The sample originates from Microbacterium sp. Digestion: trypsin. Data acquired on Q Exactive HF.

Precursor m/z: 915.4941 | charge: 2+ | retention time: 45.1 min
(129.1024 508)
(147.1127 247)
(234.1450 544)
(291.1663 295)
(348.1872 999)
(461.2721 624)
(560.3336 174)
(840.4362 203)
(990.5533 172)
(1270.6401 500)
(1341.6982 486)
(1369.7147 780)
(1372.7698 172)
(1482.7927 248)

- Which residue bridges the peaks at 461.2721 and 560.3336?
  Gap of 99.0615 observed, consistent with residue mass 99.0684 for valine (V).

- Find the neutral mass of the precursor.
  Applying (m/z − 1.00728) × 2 yields 1828.974 Da.

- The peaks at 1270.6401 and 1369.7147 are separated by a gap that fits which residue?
  The observed gap, 99.0746, agrees with the residue mass of valine (V), 99.0684.

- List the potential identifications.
  LTENPERPYAVVLGGSK (99%)

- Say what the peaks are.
  - 147.1127: y1
- 234.1450: y2
- 291.1663: y3
- 348.1872: y4
- 461.2721: y5
- 560.3336: y6
- 990.5533: y10
- 1372.7698: y13
- 1270.6401: b11
- 1369.7147: b12
- 1482.7927: b13
- 129.1024: y1-H2O

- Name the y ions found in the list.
  y1, y2, y3, y4, y5, y6, y10 and y13.

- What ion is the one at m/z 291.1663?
  The signal at m/z 291.1663 corresponds to y3, namely the last 3 residues (GSK), charge 1+.